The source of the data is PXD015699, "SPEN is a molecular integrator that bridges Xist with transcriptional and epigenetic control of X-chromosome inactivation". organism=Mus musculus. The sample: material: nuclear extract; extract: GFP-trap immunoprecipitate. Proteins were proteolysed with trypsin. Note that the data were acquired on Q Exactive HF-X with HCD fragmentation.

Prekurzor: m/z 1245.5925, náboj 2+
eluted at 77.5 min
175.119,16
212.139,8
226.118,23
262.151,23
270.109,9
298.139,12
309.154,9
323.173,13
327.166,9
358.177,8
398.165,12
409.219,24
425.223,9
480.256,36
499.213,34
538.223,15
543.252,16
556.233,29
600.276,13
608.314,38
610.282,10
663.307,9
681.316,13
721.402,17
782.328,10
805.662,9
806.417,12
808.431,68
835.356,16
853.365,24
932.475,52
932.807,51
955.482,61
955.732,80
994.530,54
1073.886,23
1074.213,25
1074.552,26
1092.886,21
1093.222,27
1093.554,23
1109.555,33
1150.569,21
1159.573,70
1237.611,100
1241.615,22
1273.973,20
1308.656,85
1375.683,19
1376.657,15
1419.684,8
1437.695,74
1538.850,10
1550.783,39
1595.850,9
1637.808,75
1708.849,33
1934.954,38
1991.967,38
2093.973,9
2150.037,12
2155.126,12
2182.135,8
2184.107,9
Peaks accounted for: y1 (175.119) | y2 (262.151) | y3 (409.219) | y4 (480.256) | y5 (608.314) | y6 (721.402) | y7 (808.431) | y9 (994.530) | y10 (1109.555) | y12 (1237.611) | y13 (1308.656) | y14 (1437.695) | y15 (1550.783) | y16 (1637.808) | y17 (1708.849) | y19 (1934.954) | y20 (1991.967) | y22 (2150.037) | y24^2 (1159.573) | b3 (270.109) | b5 (398.165) | b6 (499.213) | b7 (556.233) | b9 (782.328) | b10 (853.365) | y14-H2O (1419.684) | y24-H2O^2 (1150.569) | b7-H2O (538.223) | b10-H2O (835.356) | PAG internal (226.118) | PEA internal (298.139) | PAGT internal (327.166)
Hits:
1) GDPAGTGPEASLEAGADSVSLQAFSR (99%)
Chemical formula: C104H164N30O41 | Mass error: +1.4 ppm | Intensity explained: 63% | Cleavages seen: 21 of 25 | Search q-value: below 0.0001 | Source protein: RNA-binding protein 10 (Rbm10, Q99KG3) | Position in protein: 472-497 | Species: Mus musculus